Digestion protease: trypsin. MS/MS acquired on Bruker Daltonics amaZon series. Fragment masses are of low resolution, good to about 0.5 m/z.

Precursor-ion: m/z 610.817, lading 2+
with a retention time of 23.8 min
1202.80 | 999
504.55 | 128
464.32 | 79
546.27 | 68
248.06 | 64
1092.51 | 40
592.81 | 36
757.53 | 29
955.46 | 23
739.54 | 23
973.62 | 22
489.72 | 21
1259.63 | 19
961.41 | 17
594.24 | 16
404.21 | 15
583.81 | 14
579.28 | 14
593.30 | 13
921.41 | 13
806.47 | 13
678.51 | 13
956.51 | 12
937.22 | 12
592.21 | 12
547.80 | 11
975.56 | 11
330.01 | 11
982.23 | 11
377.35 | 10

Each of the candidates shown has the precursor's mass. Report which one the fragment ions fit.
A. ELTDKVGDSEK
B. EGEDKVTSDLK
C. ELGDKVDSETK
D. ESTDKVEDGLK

C

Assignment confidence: 0.99
Assignments:
248.06: y2
464.32: y4
489.72: y9 2+
546.27: y10 2+
739.54: b7-H2O
757.53: b7
955.46: b9-H2O
973.62: b9